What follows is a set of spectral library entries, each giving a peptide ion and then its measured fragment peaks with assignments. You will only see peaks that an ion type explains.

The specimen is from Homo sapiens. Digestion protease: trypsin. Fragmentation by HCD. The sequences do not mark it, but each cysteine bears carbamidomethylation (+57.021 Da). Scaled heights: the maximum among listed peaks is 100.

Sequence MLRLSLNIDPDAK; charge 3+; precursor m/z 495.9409
104.052; 33 imm M
129.102; 24 y(1)-H2O
147.112; 20 y(1)
213.086; 10 int(DP)
217.136; 15 a(2)
218.149; 56 y(2)
328.112; 10 int(DPD)
333.176; 11 y(3)
430.226; 100 y(4)
545.257; 30 y(5)
601.345; 47 b(5)
658.343; 18 y(6)
714.436; 25 b(6)
772.386; 17 y(7)
828.475; 57 b(7)
Confidence in the match: 0.99

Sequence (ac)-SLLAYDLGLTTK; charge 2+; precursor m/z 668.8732
129.102; 28 y(1)-H2O
130.086; 15 y(1)-NH3
136.075; 67 imm Y
147.113; 31 y(1)
215.138; 20 a(2)
225.123; 100 b(2)-H2O
243.133; 58 b(2)
248.160; 21 y(2)
349.206; 25 y(3)
356.218; 50 b(3)
427.255; 14 b(4)
519.312; 21 y(5)
632.399; 27 y(6)
747.421; 14 y(7)
910.487; 37 y(8)
981.516; 33 y(9)
Confidence in the match: 0.99

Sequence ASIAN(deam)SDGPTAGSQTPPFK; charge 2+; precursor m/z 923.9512
147.113; 2 y(1)
254.151; 32 b(3)-H2O
272.161; 19 b(3)
300.157; 4 int(IAN(deam))
315.204; 2 a(4)
343.198; 13 b(4)
391.236; 12 y(3)
440.214; 5 b(5)-H2O
458.226; 4 b(5)
470.278; 7 y(4)-H2O
488.289; 100 y(4)
527.249; 2 b(6)-H2O
589.336; 16 y(5)
642.275; 4 b(7)-H2O
699.295; 2 b(8)-H2O
779.358; 4 y(16)-H2O++
804.424; 5 y(7)
861.449; 34 y(8)
914.938; 4 precursor-H2O++
932.490; 12 y(9)
1130.586; 21 y(11)
1187.610; 26 y(12)
1302.633; 13 y(13)
1341.602; 2 b(15)-H2O
1359.618; 2 b(15)
1389.664; 13 y(14)
1504.698; 13 y(15)
1575.728; 4 y(16)
Confidence in the match: 0.99

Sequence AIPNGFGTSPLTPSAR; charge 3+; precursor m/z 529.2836
120.081; 15 imm F
157.133; 44 a(2)
175.119; 12 y(1)
183.149; 12 int(IP-CO)
185.128; 13 b(2)
211.144; 10 int(IP)
212.103; 11 int(PN)
215.624; 15 y(4)++
266.147; 5 y(5)++
269.124; 10 int(PNG)
312.193; 9 int(PLT)
333.188; 11 y(3)
362.211; 15 y(7)-H2O++
371.217; 17 y(7)++
413.211; 7 y(4)-NH3
430.241; 100 y(4)
531.289; 54 y(5)
644.373; 16 y(6)
723.419; 9 y(7)-H2O
741.426; 35 y(7)
828.460; 8 y(8)
986.527; 9 y(10)
Confidence in the match: 0.99

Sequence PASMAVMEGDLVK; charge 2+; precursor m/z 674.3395
129.103; 30 y(1)-H2O
130.087; 18 y(1)-NH3
141.103; 91 a(2)
147.114; 36 y(1)
169.098; 88 b(2)
238.121; 51 b(3)-H2O
256.131; 100 b(3)
359.176; 11 a(4)
359.268; 13 y(3)
369.165; 35 b(4)-H2O
387.171; 28 b(4)
433.142; 14 int(MEGD)
440.199; 29 b(5)-H2O
458.209; 34 b(5)
531.318; 44 y(5)
557.281; 10 b(6)
660.364; 18 y(6)
791.396; 63 y(7)
890.465; 59 y(8)
961.508; 60 y(9)
1179.568; 51 y(11)
Confidence in the match: 0.99